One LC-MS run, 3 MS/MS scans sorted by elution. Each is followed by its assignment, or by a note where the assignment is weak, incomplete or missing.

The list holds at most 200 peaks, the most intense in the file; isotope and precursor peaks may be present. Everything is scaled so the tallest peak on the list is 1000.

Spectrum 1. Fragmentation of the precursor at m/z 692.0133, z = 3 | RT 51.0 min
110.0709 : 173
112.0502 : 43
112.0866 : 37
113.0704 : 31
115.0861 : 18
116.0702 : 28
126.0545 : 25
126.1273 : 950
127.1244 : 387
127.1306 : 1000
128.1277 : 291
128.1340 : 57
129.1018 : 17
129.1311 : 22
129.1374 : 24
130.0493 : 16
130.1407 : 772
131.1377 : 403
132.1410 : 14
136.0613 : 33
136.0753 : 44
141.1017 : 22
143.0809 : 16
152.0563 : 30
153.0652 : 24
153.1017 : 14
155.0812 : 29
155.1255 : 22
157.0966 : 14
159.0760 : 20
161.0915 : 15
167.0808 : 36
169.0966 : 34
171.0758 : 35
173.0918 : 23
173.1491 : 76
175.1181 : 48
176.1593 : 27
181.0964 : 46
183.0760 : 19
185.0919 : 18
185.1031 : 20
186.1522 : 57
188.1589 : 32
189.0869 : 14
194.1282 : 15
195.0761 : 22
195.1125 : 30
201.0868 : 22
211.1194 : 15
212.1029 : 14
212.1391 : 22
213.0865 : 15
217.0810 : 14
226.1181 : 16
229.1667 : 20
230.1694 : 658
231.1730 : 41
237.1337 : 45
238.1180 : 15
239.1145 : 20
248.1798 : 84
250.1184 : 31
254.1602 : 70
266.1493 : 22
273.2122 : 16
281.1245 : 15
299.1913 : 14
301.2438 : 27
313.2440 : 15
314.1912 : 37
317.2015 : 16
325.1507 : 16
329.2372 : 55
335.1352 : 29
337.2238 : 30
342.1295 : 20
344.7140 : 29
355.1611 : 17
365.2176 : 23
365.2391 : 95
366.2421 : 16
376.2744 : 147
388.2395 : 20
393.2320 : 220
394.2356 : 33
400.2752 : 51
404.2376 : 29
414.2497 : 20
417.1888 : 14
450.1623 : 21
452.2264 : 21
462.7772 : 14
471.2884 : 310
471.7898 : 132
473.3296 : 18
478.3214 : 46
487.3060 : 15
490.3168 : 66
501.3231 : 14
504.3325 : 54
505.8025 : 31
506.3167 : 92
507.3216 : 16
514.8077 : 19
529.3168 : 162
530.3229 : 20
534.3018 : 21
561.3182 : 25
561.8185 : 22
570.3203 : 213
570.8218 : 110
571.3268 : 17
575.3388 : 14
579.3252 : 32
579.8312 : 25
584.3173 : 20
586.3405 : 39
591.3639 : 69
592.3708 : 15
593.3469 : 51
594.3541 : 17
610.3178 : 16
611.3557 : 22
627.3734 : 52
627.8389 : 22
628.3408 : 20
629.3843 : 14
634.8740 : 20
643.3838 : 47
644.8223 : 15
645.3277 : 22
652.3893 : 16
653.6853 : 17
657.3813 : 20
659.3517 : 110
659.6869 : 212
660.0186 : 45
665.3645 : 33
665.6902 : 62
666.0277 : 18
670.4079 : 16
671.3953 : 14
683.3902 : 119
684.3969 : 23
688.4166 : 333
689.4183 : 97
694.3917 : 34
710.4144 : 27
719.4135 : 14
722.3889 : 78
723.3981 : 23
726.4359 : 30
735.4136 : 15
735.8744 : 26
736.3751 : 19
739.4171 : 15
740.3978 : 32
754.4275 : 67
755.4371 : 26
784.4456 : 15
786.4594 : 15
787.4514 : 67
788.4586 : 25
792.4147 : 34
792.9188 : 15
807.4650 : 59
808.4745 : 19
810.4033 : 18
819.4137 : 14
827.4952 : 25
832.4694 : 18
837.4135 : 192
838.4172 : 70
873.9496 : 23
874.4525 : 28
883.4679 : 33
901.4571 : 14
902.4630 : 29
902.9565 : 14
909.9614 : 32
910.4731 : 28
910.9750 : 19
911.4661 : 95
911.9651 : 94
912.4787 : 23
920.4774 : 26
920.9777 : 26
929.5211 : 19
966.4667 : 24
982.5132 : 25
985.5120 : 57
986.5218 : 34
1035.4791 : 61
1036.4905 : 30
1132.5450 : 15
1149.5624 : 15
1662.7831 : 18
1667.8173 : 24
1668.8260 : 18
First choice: (+229.16)-YISENES(+79.97)PRPSQK(+229.16) isolated at M+1
Certainty: high
Elemental formula: C81[13C]8H144N21[15N]2O31P; Protein: Ubiquitin carboxyl-terminal hydrolase 1 (USP1, O94782)
Assigned peaks:
376.2744	y(1)
504.3325	y(2)
591.3639	y(3)
688.4166	y(4)
344.7140	y(4)^2+
471.2884	y(6)^2+
393.2320	b(1)
506.3167	b(2)
593.3469	b(3)
722.3889	b(4)
487.3060	y(2)-NH3
670.4079	y(4)-H2O
671.3953	y(4)-NH3
827.4952	y(5)-NH3
414.2497	y(5)-NH3^2+
462.7772	y(6)-NH3^2+
505.8025	y(7)-H3PO4^2+
570.3203	y(8)-H3PO4^2+
575.3388	b(3)-H2O
365.2391	a(1)
478.3214	a(2)
694.3917	a(4)
112.0866	Imm-R-NH3
136.0753	Imm-Y
230.1694	whole tag
126.1273	reporter
127.1244	reporter
127.1306	reporter
128.1277	reporter
128.1340	reporter
129.1311	reporter
129.1374	reporter
130.1407	reporter
131.1377	reporter
132.1410	reporter M+1
231.1730	whole tag M+1
366.2421	a(1) M+1
394.2356	b(1) M+1
471.7898	y(6)^2+ M+1
507.3216	b(2) M+1
570.8218	y(8)-H3PO4^2+ M+1
571.3268	y(8)-H3PO4^2+ M+2
592.3708	y(3) M+1
594.3541	b(3) M+1
689.4183	y(4) M+1
723.3981	b(4) M+1

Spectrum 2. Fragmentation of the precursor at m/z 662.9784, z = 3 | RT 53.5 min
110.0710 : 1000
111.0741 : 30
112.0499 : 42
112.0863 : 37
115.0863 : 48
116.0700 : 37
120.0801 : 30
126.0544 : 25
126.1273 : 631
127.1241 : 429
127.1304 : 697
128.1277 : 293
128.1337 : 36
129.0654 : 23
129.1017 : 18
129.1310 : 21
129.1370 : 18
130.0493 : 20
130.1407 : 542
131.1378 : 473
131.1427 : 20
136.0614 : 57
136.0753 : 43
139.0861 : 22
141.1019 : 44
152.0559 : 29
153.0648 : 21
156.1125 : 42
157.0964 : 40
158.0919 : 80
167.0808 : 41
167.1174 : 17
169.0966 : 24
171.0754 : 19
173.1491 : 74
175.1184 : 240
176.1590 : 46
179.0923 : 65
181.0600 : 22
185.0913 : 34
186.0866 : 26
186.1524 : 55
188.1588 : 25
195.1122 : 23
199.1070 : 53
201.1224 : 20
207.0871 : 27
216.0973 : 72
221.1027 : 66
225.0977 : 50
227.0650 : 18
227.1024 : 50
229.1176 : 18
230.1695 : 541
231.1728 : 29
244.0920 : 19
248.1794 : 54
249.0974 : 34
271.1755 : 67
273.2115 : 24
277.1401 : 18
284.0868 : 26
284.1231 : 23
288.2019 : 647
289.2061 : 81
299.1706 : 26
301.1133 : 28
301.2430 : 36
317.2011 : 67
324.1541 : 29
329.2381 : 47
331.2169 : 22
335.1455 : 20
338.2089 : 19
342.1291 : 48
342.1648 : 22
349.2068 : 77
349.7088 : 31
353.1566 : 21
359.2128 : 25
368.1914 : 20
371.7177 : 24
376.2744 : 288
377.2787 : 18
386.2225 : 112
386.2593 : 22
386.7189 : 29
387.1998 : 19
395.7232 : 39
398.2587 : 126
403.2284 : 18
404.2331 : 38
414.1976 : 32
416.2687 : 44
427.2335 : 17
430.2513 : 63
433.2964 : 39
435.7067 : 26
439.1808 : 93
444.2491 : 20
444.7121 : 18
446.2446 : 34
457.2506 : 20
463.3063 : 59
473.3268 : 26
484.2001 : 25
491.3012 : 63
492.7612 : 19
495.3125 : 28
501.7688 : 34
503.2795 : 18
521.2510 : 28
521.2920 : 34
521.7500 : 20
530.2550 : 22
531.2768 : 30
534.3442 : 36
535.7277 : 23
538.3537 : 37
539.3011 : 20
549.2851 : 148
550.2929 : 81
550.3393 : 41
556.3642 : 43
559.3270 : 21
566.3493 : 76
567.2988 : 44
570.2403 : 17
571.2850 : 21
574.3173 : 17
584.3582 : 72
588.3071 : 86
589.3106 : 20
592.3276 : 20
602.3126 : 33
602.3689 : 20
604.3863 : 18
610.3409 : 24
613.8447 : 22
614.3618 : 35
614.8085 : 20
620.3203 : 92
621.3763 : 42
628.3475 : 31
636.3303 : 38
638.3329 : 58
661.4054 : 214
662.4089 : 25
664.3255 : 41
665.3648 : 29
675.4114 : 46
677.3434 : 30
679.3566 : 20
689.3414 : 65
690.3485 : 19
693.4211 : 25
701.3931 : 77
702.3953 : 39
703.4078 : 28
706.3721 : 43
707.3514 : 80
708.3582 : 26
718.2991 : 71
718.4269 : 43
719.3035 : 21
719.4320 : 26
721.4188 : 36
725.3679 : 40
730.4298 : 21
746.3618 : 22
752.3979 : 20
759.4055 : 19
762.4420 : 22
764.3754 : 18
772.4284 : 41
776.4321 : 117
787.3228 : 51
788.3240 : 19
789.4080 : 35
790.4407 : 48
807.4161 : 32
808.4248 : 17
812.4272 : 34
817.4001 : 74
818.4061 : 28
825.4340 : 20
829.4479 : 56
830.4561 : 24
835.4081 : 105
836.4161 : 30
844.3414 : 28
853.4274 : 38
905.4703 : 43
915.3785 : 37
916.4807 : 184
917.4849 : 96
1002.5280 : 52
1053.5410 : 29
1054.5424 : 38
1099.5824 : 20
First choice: (+229.16)-SSYAS(+79.97)QHSQLGQDLR isolated at M+1
Certainty: low
Runners-up: (+229.16)-SS(+79.97)YASQHSQLGQDLR isolated at M+1 [low]
Positional isomers that this scan does not fully resolve.
Protein: Plakophilin-4 (PKP4, Q99569)
Assigned peaks (top candidate):
175.1184	y(1)
288.2019	y(2)
403.2284	y(3)
588.3071	y(5)
701.3931	y(6)
829.4479	y(7)
916.4807	y(8)
1053.5410	y(9)
317.2011	b(1)
404.2331	b(2)
567.2988	b(3)
638.3329	b(4)
535.7277	b(7)^2+
158.0919	y(1)-NH3
271.1755	y(2)-NH3
571.2850	y(5)-NH3
812.4272	y(7)-NH3
386.2225	b(2)-H2O
549.2851	b(3)-H2O
620.3203	b(4)-H2O
707.3514	b(5)-H3PO4
787.3228	b(5)-H2O
835.4081	b(6)-H3PO4
915.3785	b(6)-H2O
530.2550	b(8)-H3PO4^2+
570.2403	b(8)-H2O^2+
539.3011	a(3)
610.3409	a(4)
186.0866	GQ internal
201.1224	DL-CO internal
207.0871	HS-H2O internal
216.0973	SQ internal
225.0977	HS internal
229.1176	DL internal
244.0920	QD internal
299.1706	QLG internal
301.1133	GQD internal
335.1455	QHS-H2O internal
353.1566	QHS internal
414.1976	LGQD internal
110.0710	Imm-H
112.0863	Imm-R-NH3
136.0753	Imm-Y
230.1695	whole tag
126.1273	reporter
127.1241	reporter
127.1304	reporter
128.1277	reporter
128.1337	reporter
129.1310	reporter
129.1370	reporter
130.1407	reporter
131.1378	reporter
131.1427	reporter
111.0741	Imm-H M+1
231.1728	whole tag M+1
289.2061	y(2) M+1
550.2929	b(3)-H2O M+1
589.3106	y(5) M+1
702.3953	y(6) M+1
708.3582	b(5)-H3PO4 M+1
788.3240	b(5)-H2O M+1
830.4561	y(7) M+1
836.4161	b(6)-H3PO4 M+1
917.4849	y(8) M+1
1054.5424	y(9) M+1

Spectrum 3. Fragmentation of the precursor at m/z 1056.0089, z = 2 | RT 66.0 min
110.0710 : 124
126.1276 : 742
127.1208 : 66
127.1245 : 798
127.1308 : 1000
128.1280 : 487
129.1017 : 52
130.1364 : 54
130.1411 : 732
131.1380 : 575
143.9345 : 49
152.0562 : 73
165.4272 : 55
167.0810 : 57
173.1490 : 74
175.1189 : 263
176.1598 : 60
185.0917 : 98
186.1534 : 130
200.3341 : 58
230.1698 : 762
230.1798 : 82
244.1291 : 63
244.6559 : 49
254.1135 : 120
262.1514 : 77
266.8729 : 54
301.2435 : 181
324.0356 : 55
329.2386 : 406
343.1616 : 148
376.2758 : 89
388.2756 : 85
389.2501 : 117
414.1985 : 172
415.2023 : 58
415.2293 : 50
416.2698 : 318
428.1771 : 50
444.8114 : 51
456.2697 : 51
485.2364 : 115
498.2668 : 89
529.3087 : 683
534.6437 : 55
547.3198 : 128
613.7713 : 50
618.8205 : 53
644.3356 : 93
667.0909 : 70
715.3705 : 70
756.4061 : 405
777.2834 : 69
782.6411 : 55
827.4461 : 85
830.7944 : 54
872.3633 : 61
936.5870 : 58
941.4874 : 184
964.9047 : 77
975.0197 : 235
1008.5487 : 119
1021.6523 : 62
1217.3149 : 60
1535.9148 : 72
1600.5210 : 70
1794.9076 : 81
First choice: (+229.16)-VSPQDANPLM(+15.99)AN(+0.98)GT(+79.97)LTR
Certainty: high
Elemental formula: C82[13C]4H145N23[15N]O33PS; Protein: Catenin delta-1 (CTNND1, O60716)
Assigned peaks:
175.1189	y(1)
389.2501	y(3)
329.2386	b(1)
416.2698	b(2)
756.4061	b(5)
827.4461	b(6)
941.4874	b(7)
529.3087	y(5)-H3PO4
644.3356	y(6)-H3PO4
715.3705	y(7)-H3PO4
301.2435	a(1)
388.2756	a(2)
167.0810	SP-H2O internal
185.0917	SP internal
428.1771	SPQD internal
230.1698	whole tag
126.1276	reporter
127.1208	reporter
127.1245	reporter
127.1308	reporter
128.1280	reporter
130.1364	reporter
130.1411	reporter
131.1380	reporter

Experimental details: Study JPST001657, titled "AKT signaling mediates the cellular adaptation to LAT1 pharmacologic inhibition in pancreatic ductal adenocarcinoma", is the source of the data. Organism: Homo sapiens. Digestion of the proteins employed trypsin. Instrument | Q Exactive.